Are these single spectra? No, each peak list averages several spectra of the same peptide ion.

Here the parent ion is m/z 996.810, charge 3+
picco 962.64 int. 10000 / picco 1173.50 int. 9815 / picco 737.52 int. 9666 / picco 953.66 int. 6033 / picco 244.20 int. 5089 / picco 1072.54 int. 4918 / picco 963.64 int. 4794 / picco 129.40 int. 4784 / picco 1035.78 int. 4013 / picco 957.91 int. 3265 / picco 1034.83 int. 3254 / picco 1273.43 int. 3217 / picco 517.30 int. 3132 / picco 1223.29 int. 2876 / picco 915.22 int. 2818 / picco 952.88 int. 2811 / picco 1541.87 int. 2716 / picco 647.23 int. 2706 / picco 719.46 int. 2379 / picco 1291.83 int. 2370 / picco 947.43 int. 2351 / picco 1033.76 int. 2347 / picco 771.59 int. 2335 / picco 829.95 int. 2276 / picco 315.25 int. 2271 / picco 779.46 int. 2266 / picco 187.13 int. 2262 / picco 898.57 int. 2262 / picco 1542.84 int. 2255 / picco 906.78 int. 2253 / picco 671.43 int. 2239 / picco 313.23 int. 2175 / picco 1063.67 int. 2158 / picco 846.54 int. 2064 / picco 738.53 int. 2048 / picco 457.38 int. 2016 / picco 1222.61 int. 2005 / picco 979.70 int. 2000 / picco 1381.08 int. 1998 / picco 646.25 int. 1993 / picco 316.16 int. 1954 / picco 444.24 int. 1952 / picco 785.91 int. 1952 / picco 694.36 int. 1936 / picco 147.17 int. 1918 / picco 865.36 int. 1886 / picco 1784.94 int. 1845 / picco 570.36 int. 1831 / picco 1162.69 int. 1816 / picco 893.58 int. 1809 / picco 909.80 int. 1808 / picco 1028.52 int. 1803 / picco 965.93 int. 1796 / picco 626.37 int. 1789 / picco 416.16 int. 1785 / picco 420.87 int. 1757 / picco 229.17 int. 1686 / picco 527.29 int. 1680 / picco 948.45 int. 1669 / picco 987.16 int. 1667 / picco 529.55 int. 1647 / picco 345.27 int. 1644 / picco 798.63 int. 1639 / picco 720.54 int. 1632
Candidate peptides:
- MPSQTVSDTQESGVSYEEAPKPPVEAPK, 0.99
Modifications: none | Chemical formula: C128H202N32O48S | Calculated monoisotopic mass: 2987.4070 Da | Intensity explained: 51% | Residues whose order the peaks leave open: M1-P2, S3-T5, S7-D8, S12-V14, S15-Y16, P20-K21, P22-E25
Explained peaks: {"962.64": "y9+", "1173.50": "y22++", "737.52": "y7+", "244.20": "y2+", "963.64": "y9+ isotope", "957.91": "y18++", "1273.43": "y24++ or b24++", "517.30": "y10++ or a5+", "1541.87": "y14+", "719.46": "y7-H2O+", "1291.83": "y12+", "947.43": "b9+", "1033.76": "y10+", "771.59": "y14++", "315.25": "y3+", "1542.84": "y14+ isotope", "846.54": "b8+", "738.53": "y7+ isotope", "1222.61": "y23++", "1381.08": "y26++", "444.24": "b4+ or y4+", "147.17": "y1+", "1784.94": "y17+", "1162.69": "y11+", "626.37": "b6-H2O+", "229.17": "b2+", "527.29": "b5-H2O+", "948.45": "b9+ isotope"}

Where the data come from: The analysed material came from Zea mays. Peptides were fragmented with HCD. The fragment scans are low resolution (about ±0.5 m/z).